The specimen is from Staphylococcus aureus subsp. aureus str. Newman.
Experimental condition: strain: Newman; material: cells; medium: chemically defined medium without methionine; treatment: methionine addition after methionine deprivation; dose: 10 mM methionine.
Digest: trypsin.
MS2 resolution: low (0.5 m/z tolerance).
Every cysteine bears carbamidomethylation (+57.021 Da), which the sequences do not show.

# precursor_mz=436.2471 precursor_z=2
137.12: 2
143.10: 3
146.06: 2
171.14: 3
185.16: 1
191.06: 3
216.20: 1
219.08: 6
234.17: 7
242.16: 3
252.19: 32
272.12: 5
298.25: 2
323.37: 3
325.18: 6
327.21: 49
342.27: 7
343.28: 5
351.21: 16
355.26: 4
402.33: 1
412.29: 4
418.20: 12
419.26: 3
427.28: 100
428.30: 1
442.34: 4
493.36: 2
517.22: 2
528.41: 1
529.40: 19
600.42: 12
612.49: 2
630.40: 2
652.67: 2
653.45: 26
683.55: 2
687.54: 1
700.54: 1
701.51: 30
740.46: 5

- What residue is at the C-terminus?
  Arginine, written R.

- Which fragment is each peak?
  185.16 → y1
242.16 → y2
355.26 → y3
442.34 → y4
529.40 → y5
600.42 → y6
701.51 → y7
351.21 → y7++
171.14 → b2
272.12 → b3
343.28 → b4
517.22 → b6
630.40 → b7
325.18 → b4-H2O
412.29 → b5-H2O
143.10 → a2
427.28 → parent-H2O++

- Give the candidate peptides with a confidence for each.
  GITASSLGR(+10)
Confidence: 0.99